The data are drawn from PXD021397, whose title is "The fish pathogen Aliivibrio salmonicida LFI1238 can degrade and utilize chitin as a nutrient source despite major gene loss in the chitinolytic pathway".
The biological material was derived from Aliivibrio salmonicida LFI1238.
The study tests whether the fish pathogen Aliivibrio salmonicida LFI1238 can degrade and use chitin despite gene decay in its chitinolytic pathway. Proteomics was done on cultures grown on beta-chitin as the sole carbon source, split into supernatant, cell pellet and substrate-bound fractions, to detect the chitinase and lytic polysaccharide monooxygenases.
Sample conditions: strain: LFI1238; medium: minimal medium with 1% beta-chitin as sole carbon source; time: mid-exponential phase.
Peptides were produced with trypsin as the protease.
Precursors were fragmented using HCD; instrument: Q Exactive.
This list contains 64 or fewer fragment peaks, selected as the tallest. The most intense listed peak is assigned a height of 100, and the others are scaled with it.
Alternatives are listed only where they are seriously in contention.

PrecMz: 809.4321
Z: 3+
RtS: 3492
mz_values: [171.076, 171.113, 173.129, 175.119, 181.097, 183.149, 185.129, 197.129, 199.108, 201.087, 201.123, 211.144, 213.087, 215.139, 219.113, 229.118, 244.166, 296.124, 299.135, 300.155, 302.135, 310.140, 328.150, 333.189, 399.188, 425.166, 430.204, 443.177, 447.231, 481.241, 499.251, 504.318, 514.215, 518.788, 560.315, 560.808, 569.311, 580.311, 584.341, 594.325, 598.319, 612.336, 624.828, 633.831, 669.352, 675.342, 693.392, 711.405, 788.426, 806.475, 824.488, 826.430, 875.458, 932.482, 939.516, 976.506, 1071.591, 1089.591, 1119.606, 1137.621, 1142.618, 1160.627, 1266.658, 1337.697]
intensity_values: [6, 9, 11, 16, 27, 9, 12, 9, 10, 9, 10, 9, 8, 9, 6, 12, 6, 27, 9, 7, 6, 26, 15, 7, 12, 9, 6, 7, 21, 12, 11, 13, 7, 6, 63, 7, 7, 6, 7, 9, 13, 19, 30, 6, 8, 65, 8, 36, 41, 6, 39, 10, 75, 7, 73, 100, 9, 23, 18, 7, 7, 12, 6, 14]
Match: LPSGGSIVIDPTEALTSIDINSAR, very likely, 85%; or PLSGGSIVIDPTEALTSIDINSAR, long shot, 10%
These differ by one swap of neighbours.
Formula: C104H176N28O38; Monoisotopic mass: 2425.2700 Da; Precursor mass error: +1.8 ppm; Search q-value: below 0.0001; Protein: Ribonuclease E (rne, B6EIZ2); Organism: Aliivibrio salmonicida; Residues the ladder does not order: L1-P2, S3-S6, P11-T12, S22-A23
Peaks accounted for (top candidate): int(PT-CO) = 171.11, int(SI-CO) = 173.13, y1 = 175.12, int(PT-H2O) = 181.10, a2 = 183.15, int(AL) = 185.13, int(LT-H2O) = 197.13, int(PT) = 199.11, int(EA) = 201.09, int(SI) = 201.12, b2 = 211.14, int(DP) = 213.09, int(LT) = 215.14, int(ID) = 229.12, int(PSGG) = 299.14, int(TEA) = 302.14, int(PTE-H2O) = 310.14, int(PTE) = 328.15, y3 = 333.19, int(PTEA) = 399.19, y4-NH3 = 430.20, int(DPTE) = 443.18, y4 = 447.23, b6-H2O = 481.24, b6 = 499.25, y5 = 560.32, a7 = 584.34, b7-H2O = 594.33, b7 = 612.34, y6 = 675.34, b8-H2O = 693.39, b8 = 711.41, y7 = 788.43, b9-H2O = 806.48, b9 = 824.49, y8 = 875.46, b10 = 939.52, y9 = 976.51, y10 = 1089.59, b12-H2O = 1119.61, b12 = 1137.62, y11-H2O = 1142.62, y11 = 1160.63, b13 = 1266.66, b14 = 1337.70